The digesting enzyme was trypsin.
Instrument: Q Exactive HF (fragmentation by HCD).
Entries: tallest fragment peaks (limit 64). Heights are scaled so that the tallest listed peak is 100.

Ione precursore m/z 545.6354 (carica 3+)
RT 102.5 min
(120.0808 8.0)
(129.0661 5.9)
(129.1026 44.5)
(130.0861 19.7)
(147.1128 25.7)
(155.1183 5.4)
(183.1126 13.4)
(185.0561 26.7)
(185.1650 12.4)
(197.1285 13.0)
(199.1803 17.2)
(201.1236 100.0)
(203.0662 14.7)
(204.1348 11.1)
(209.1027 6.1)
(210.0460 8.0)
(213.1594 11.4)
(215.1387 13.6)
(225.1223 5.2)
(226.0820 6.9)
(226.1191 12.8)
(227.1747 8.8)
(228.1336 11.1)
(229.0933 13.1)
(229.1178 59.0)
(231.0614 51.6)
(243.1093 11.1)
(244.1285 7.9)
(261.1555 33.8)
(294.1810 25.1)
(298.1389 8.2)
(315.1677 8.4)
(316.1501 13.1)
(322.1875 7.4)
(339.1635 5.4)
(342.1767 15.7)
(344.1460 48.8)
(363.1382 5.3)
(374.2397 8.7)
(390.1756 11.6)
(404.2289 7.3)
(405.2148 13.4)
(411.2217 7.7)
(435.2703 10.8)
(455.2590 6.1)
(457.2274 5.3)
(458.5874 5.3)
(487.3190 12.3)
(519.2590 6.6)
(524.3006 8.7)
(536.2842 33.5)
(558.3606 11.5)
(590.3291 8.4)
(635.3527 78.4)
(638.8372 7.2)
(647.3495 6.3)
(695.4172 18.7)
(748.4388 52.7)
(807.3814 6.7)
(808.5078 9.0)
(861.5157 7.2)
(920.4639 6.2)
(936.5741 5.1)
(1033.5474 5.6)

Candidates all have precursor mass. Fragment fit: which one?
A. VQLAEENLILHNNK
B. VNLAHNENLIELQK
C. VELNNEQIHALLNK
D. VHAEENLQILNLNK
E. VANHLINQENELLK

VELNNEQIHALLNK, candidate C. Looking at matched b and y ions, we get 3 for A, 1 for B, 11 for C, 3 for D and 1 for E.

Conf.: confident, 99%
Interpreted peaks: 147.1128 (y(1)); 261.1555 (y(2)); 374.2397 (y(3)); 487.3190 (y(4)); 558.3606 (y(5)); 695.4172 (y(6)); 808.5078 (y(7)); 936.5741 (y(8)); 590.3291 (y(10)^2+); 647.3495 (y(11)^2+); 229.1178 (b(2)); 129.1026 (y(1)-18); 130.0861 (y(1)-17); 244.1285 (y(2)-17); 524.3006 (y(9)-18^2+); 638.8372 (y(11)-17^2+); 201.1236 (a(2)); 322.1875 (int IHA); 342.1767 (int LNN); 435.2703 (int IHAL)
Apparently also in the isolation window: DDLLVNQFK/2 at m/z 546.29, with 231.0614 (b(2)); 294.1810 (y(2)); 344.1460 (b(3)); 457.2274 (b(4)); 536.2842 (y(4)); 635.3527 (y(5)); 748.4388 (y(6)); 861.5157 (y(7))